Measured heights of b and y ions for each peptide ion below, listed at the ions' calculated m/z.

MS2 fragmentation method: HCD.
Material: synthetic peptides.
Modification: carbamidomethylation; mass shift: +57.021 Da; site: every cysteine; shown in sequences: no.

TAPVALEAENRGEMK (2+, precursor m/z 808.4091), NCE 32
<peaks>
722.367   100 <y13++>,
1247.605   23 <y11+>,
1063.484   20 <y9+>,
1176.568   20 <y10+>,
934.441   15 <y8+>,
624.306   13 <y11++>,
147.113   10 <y1+>,
278.153   9 <y2+>,
757.885   8 <y14++>,
270.145   7 <b3+>,
440.250   6 <b5+>,
173.092   5 <b2+>,
734.361   5 <y6+>,
863.404   5 <y7+>,
1443.726   5 <y13+>,
369.213   4 <b4+>,
673.840   4 <y12++>,
1338.665   4 <b13+>,
1346.673   4 <y12+>
</peaks>

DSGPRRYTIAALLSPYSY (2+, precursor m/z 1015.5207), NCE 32
<peaks>
958.007   100 <y17++>,
529.229   14 <y4+>,
616.261   10 <y5+>,
707.894   10 <b13++>,
751.410   10 <b14++>,
924.984   10 <b17++>,
651.352   5 <b12++>
</peaks>

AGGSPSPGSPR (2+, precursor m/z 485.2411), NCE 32
<peaks>
697.363   100 <y7+>,
513.278   59 <y5+>,
349.185   33 <y7++>,
257.143   22 <y5++>,
600.310   21 <y6+>,
186.087   12 <b3+>,
273.119   12 <b4+>,
129.066   10 <b2+>,
272.172   5 <y2+>,
841.416   5 <y9+>,
300.659   4 <y6++>,
416.225   4 <y4+>,
392.701   3 <y8++>,
784.395   3 <y8+>,
898.438   3 <y10+>,
359.204   2 <y3+>,
457.204   2 <b6+>,
175.119   1 <y1+>,
370.172   1 <b5+>
</peaks>

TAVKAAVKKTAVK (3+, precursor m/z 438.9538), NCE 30
<peaks>
571.885   100 <y11++>,
173.092   53 <b2+>,
522.350   45 <y10++>,
147.113   31 <y1+>,
546.361   28 <y5+>,
584.874   28 <b12++>,
607.403   27 <y12++>,
458.303   23 <y9++>,
418.266   22 <y4+>,
915.599   18 <y9+>,
542.330   17 <b6+>,
674.456   14 <y6+>,
449.298   13 <b9++>,
769.493   12 <b8+>,
400.255   10 <b4+>,
246.181   8 <y2+>,
535.340   8 <b11++>,
641.398   8 <b7+>,
272.160   7 <b3+>,
844.561   7 <y8+>,
897.588   7 <b9+>,
337.732   6 <y6++>,
422.784   6 <y8++>,
273.684   4 <y5++>
</peaks>

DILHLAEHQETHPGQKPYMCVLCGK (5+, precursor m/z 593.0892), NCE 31
<peaks>
513.249   100 <y13+++>,
477.249   81 <y4+>,
769.370   81 <y13++>,
736.348   71 <y6+>,
229.118   62 <b2+>,
364.165   62 <y3+>,
147.113   52 <y1+>,
576.317   48 <y5+>,
828.392   43 <y21+++>,
1127.505   38 <y9+>,
204.134   33 <y2+>,
479.261   33 <b4+>,
829.063   33 <b21+++>,
240.134   24 <b4++>,
564.256   24 <y9++>,
644.320   24 <b11++>,
712.849   24 <b12++>,
867.389   24 <y7+>,
678.318   19 <y17+++>,
720.843   19 <y12++>,
724.005   19 <y18+++>,
790.698   19 <y20+++>,
792.425   19 <b7+>,
529.275   14 <b9++>,
592.345   14 <b5+>,
628.303   14 <y10++>,
368.678   10 <y6++>,
465.246   10 <b8++>,
592.618   10 <y15+++>,
644.662   10 <b17+++>,
663.382   10 <b6+>,
699.017   10 <b18+++>,
742.697   10 <b19+++>,
761.376   10 <b13++>,
888.423   10 <y15++>,
1057.542   10 <b9+>,
342.202   5 <b3+>,
1287.633   5 <b11+>
</peaks>

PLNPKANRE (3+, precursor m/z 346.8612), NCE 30
<peaks>
489.242   100 <y4+>,
357.698   76 <y6++>,
714.389   48 <y6+>,
325.187   28 <b3+>,
617.337   21 <y5+>,
418.204   20 <y3+>,
211.144   18 <b2+>,
414.720   18 <y7++>,
471.262   13 <y8++>,
309.172   12 <y5++>,
422.240   4 <b4+>,
275.671   2 <b5++>
</peaks>

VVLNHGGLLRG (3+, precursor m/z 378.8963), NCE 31
<peaks>
572.352   100 <y6+>,
355.209   95 <y7++>,
468.772   40 <y9++>,
412.230   38 <y8++>,
709.410   32 <y7+>,
518.307   25 <y10++>,
515.330   21 <y5+>,
823.453   19 <y8+>,
199.144   13 <b2+>,
345.224   5 <y3+>,
458.309   4 <y4+>,
232.140   3 <y2+>
</peaks>

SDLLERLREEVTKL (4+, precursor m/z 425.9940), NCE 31
<peaks>
636.867   100 <y10++>,
693.409   75 <y11++>,
572.346   41 <y9++>,
462.609   31 <y11+++>,
203.066   17 <b2+>,
500.303   14 <y12+++>,
424.914   11 <y10+++>,
381.900   7 <y9+++>,
316.150   3 <b3+>,
538.646   2 <y13+++>,
494.295   1 <y8++>,
874.499   1 <y7+>
</peaks>

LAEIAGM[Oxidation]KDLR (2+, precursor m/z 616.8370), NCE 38
<peaks>
288.203   100 <y2+>,
185.128   67 <b2+>,
314.171   53 <b3+>,
806.419   29 <y7+>,
175.119   20 <y1+>,
735.382   20 <y6+>,
919.503   10 <y8+>,
403.713   7 <y7++>,
531.325   7 <y4+>,
403.230   6 <y3+>,
560.295   5 <y10++>,
1048.546   5 <y9+>,
460.255   4 <y8++>,
368.195   2 <y6++>,
524.776   2 <y9++>,
1119.583   2 <y10+>,
427.255   1 <b4+>,
945.471   1 <b9+>
</peaks>

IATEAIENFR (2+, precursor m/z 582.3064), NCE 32
<peaks>
749.394   100 <y6+>,
979.484   78 <y8+>,
678.357   55 <y5+>,
565.273   51 <y4+>,
185.128   45 <b2+>,
878.437   42 <y7+>,
1050.521   37 <y9+>,
436.230   18 <y3+>,
286.176   12 <b3+>,
175.119   8 <y1+>,
322.187   5 <y2+>,
486.256   5 <b5+>,
415.219   4 <b4+>,
490.246   3 <y8++>,
339.682   1 <y5++>
</peaks>

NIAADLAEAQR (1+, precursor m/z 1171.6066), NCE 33
<peaks>
687.378   100 <y6+>,
598.320   88 <b6+>,
228.134   75 <b2+>,
374.215   62 <y3+>,
873.442   62 <y8+>,
485.235   50 <b5+>,
798.399   50 <b8+>,
299.171   38 <b3+>,
574.294   25 <y5+>,
669.357   25 <b7+>,
1057.564   25 <y10+>,
944.480   12 <y9+>
</peaks>